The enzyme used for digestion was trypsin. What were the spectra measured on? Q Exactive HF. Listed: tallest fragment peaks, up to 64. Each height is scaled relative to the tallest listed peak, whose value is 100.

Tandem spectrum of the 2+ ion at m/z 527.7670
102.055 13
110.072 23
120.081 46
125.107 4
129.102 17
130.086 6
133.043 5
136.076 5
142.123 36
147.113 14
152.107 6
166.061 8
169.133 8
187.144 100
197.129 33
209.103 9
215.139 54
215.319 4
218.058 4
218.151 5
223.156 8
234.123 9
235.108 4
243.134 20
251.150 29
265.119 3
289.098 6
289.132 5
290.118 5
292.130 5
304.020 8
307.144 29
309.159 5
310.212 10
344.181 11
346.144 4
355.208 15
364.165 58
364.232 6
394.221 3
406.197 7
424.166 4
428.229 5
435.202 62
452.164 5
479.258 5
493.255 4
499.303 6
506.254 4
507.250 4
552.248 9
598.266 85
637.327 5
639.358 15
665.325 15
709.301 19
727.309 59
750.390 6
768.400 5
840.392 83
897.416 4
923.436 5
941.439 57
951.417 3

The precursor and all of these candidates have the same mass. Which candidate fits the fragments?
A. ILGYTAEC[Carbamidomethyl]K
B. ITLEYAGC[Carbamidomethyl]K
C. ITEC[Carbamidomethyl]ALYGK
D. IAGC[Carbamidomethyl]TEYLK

B

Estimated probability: 99%
Fragment ions:
187.144 a2
598.266 y5
840.392 y7
435.202 y4
727.309 y6
364.165 y3
941.439 y8
215.139 b2
197.129 b2-18
307.144 y2
243.134 int(LE)
709.301 y6-18
129.102 y1-18
147.113 y1
102.055 imm. E
344.181 int(TLE)
310.212 b3-18
406.197 int(LEY)
130.086 y1-17
289.098 int(AGC[Carbamidomethyl])
136.076 imm. Y
133.043 imm. C(cam)
923.436 y8-18
452.164 int(YAGC[Carbamidomethyl])
290.118 y2-17
289.132 y2-18
292.130 int(YAG)
235.108 int(YA)
218.058 int(GC[Carbamidomethyl])
Probable co-eluting peptide: LHIDGEFEGNIHAK (3+), giving y2 218.151, b2 251.150, y3 355.208, b3 364.232, y6 639.358, b6 665.325, y7 768.400